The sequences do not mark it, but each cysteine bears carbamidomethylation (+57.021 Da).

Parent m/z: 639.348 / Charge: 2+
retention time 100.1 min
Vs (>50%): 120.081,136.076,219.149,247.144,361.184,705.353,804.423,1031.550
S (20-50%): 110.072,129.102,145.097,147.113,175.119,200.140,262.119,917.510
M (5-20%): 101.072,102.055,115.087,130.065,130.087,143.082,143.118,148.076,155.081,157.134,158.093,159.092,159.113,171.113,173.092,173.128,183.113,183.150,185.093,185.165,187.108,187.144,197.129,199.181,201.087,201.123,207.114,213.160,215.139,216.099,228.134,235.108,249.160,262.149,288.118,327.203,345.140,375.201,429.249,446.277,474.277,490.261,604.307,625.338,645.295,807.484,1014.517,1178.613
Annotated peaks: y1 at 175.119; y2 at 262.149; y4 at 490.261; y5 at 604.307; y6 at 705.353; y7 at 804.423; y8 at 917.510; y9 at 1031.550; y10 at 1178.613; b2 at 247.144; b3 at 361.184; b4 at 474.277; y1-17 at 158.093; y9-17 at 1014.517; a2 at 219.149; a4 at 446.277; int VS-28 at 159.113; int VT-28 at 173.128; int VT-18 at 183.113; int LV-28 at 185.165; int VS at 187.108; int NL-28 at 200.140; int VT at 201.123; int LV at 213.160; int TN at 216.099; int NL at 228.134; int FN at 262.119; int NLV at 327.203; int TNE at 345.140; int FNL at 375.201; imm. E at 102.055; imm. F at 120.081
Candidate: VFNLVTNEVSR (prob. 99%)
Molecular formula: C56H92N16O18
Calculated mass: 1276.6776 Da
Matched intensity: 65%
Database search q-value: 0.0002
Source protein: peptidylprolyl isomerase (cyn-15, Q9U1Q3)
Position in protein: 351-361
Protein's organism: Caenorhabditis elegans

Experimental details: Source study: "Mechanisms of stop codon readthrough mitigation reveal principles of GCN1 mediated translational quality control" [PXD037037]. The study covers Caenorhabditis elegans and Homo sapiens. Proteins were digested with trypsin. The spectra come from Q Exactive HF, and fragmentation was by HCD.